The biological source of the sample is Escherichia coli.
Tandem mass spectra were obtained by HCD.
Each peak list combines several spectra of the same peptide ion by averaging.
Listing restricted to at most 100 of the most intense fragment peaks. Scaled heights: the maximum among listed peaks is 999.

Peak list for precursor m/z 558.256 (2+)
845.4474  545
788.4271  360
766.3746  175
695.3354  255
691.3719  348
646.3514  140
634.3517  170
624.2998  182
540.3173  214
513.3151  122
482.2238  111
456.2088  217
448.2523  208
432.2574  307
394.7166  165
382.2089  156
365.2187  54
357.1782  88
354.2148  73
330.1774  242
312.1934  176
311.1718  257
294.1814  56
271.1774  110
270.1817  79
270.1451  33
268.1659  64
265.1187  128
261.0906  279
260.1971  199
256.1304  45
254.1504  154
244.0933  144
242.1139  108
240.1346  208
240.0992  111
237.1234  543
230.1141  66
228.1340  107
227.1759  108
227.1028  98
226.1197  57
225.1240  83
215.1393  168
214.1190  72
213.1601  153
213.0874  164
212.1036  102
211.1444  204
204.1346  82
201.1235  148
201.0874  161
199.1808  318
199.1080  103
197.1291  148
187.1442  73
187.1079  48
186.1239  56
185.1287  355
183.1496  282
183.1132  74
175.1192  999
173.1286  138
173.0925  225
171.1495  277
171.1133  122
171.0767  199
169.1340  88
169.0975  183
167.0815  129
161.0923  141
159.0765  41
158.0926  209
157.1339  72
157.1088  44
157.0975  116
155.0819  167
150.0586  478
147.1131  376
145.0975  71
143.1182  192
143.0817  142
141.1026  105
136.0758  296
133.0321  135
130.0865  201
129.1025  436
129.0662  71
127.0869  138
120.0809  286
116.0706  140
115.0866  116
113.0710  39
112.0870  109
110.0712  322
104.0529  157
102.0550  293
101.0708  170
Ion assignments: 102.0550 (immonium E), 104.0529 (immonium M), 141.1026 (a2), 150.0586 (y1), 169.0975 (b2), 261.0906 (y2-H2O), 270.1451 (b3), 456.2088 (b5), 624.2998 (b7), 695.3354 (b8), 766.3746 (b9)
Rank 1: APTGEPAAAAEM, high, 90%
Formula: C46H74N12O18S; Protein's organism: Escherichia coli